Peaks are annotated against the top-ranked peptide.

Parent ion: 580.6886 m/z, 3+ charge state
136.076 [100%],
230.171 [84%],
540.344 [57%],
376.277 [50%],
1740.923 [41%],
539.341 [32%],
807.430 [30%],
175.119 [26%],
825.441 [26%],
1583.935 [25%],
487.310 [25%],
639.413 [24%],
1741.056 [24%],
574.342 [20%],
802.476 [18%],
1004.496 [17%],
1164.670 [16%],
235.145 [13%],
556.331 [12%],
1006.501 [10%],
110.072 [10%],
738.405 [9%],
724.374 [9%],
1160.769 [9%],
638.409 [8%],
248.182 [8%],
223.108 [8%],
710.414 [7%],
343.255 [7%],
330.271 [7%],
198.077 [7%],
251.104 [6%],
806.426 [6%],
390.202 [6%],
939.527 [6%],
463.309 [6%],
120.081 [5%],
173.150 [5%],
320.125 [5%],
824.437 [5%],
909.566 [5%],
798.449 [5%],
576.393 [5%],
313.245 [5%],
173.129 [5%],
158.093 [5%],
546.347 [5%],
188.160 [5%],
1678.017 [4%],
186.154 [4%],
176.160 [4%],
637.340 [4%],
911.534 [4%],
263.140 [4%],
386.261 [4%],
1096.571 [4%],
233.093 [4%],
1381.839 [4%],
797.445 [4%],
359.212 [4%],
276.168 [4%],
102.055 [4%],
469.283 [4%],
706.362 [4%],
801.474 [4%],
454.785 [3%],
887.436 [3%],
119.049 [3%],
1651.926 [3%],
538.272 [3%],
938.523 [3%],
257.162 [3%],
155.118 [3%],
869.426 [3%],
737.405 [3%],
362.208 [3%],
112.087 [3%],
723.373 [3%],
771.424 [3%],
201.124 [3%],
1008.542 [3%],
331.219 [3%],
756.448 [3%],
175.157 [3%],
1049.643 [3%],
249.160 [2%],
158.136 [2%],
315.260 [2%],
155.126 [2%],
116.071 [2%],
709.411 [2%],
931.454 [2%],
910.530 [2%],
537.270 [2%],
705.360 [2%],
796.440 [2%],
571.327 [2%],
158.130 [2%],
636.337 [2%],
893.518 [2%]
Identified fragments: y1 = 376.277 | y2 = 463.309 | y3 = 576.393 | y8 = 1381.839 | b1 = 359.212 | b5 = 1049.643 | b6 = 1164.670 | a1 = 331.219 | imm. E = 102.055 | imm. Y = 136.076 | cleaved tag = 230.171
Call: (tmt)-EK(tmt)GYIDLSK(tmt)
ID confidence: 95%
Chemical formula: C71[13C]12H137N14[15N]3O22; Monoisotopic mass: 1739.0438 Da; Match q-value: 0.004; Taxon: Homo sapiens; Precursor neutral mass: 1739.044 Da

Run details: The sample originates from Homo sapiens. Protease: trypsin. MS used: Q Exactive HF-X. Fragments with a clear isotope pattern were recalculated as singly charged ions.